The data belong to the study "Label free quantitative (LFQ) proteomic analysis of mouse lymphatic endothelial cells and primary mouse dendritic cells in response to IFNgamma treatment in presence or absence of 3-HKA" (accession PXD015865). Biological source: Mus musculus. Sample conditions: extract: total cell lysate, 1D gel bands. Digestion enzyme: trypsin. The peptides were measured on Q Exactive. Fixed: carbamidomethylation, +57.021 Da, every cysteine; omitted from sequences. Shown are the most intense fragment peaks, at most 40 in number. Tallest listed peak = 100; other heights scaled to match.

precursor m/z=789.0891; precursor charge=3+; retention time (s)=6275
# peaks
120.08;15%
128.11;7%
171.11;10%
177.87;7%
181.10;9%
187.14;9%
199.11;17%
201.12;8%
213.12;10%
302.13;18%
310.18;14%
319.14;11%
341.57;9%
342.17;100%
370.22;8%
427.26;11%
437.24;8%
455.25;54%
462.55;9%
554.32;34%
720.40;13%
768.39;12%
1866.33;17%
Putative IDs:
1. (+42.01)-LGEIVTTIPTIGFNVETVEYK | 40%
Peak assignments: imm F = 120.08, a1 = 128.11, int(IG) = 171.11, int(PT-H2O) = 181.10, int(PT) = 199.11, int(VT) = 201.12, b2 = 213.12, y2 = 310.18, int(GFN) = 319.14, b3 = 342.17, a4 = 427.26, b4-H2O = 437.24, b4 = 455.25, b5 = 554.32